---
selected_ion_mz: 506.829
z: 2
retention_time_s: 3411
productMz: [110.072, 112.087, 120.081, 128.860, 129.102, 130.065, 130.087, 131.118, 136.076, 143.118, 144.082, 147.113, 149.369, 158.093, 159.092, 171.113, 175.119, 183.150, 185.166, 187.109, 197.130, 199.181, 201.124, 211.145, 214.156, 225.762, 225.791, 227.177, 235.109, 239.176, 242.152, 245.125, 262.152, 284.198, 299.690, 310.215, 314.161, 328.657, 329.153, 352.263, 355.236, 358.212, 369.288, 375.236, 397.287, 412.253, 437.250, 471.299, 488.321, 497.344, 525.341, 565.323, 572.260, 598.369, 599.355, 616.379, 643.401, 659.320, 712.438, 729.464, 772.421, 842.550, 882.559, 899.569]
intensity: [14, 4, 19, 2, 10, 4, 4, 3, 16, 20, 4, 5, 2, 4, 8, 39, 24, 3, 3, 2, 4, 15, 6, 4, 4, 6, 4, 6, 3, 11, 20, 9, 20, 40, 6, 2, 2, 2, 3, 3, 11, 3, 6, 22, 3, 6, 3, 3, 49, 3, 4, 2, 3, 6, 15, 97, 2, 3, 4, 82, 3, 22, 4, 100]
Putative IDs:
1) IGLLQLISR, 99%
Chemical formula: C46H85N13O12; Calculated monoisotopic mass: 1011.6441 Da; Explained intensity: 79%; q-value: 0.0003; Measured neutral mass: 1011.643 Da; Stretches of unproven order: none
Ions assigned: 175.119 (y1); 262.152 (y2); 375.236 (y3); 488.321 (y4); 616.379 (y5); 729.464 (y6); 842.550 (y7); 899.569 (y8); 171.113 (b2); 284.198 (b3); 525.341 (b5); 158.093 (y1-NH3); 245.125 (y2-NH3); 358.212 (y3-NH3); 471.299 (y4-NH3); 598.369 (y5-H2O); 599.355 (y5-NH3); 299.690 (y5-H2O 2+); 712.438 (y6-NH3); 143.118 (a2); 497.344 (a5); 199.181 (int. LL-CO); 201.124 (int. IS); 214.156 (int. LQ-CO); 227.177 (int. LL); 242.152 (int. LQ); 355.236 (int. LLQ); 412.253 (int. GLLQ); 112.087 (immonium R-NH3)

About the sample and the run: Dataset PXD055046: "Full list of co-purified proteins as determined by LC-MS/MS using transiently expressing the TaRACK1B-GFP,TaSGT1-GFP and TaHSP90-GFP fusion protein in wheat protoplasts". The sample originates from Triticum aestivum. The sample: material: protoplasts; genotype: transient expression of TaSGT1-GFP; treatment: bait TaSGT1-GFP; time: 16 h after transfection; extract: immunoprecipitation eluate. Peptides were produced with trypsin as the protease. How were the ions fragmented? By HCD.